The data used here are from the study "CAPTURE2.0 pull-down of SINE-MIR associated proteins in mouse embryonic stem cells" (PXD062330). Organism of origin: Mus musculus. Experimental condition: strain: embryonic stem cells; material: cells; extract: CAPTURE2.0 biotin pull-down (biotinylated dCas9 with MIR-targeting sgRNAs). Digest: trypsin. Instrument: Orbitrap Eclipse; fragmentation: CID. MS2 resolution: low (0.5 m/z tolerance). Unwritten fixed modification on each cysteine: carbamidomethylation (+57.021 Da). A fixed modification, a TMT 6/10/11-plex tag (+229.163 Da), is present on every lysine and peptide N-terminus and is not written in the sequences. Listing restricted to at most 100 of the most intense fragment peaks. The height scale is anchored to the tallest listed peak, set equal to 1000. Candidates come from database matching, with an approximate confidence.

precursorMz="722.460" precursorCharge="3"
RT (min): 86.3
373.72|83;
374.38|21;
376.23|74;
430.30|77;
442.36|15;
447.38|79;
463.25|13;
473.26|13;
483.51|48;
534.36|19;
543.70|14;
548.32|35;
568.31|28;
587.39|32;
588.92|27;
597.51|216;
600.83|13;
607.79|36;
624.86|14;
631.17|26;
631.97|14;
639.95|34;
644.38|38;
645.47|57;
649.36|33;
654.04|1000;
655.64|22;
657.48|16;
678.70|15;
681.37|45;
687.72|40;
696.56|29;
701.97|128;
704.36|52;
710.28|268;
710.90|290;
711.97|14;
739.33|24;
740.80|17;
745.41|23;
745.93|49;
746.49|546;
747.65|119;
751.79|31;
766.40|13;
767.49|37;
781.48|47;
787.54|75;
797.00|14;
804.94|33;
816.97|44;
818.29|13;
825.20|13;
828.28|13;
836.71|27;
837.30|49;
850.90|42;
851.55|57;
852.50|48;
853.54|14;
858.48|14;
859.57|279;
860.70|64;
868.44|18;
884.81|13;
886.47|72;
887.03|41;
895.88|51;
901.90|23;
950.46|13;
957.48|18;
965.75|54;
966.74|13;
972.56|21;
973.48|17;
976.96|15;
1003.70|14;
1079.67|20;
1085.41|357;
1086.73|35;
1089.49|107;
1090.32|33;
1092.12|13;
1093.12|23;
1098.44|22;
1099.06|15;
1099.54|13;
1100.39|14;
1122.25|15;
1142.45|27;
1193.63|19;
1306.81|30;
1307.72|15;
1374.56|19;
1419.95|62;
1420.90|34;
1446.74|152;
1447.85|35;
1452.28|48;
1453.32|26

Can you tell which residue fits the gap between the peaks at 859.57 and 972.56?
Gap of 112.99 observed, consistent with residue mass 113.08 for leucine or isoleucine (L/I).

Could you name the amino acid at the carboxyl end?
Residue: lysine (K).

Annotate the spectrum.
[(376.23, "y1"), (447.38, "y2"), (548.32, "y3"), (649.36, "y4"), (746.49, "y5"), (373.72, "y5²⁺"), (859.57, "y6"), (972.56, "y7"), (1086.73, "y8"), (965.75, "b7"), (597.51, "b9²⁺"), (1306.81, "b10"), (654.04, "b10²⁺"), (1419.95, "b11"), (710.90, "b11²⁺"), (747.65, "y5 13C"), (860.70, "y6 13C"), (966.74, "b7 13C"), (973.48, "y7 13C"), (1307.72, "b10 13C"), (1420.90, "b11 13C")]

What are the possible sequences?
VLSPILLNNILPTTAK (confident)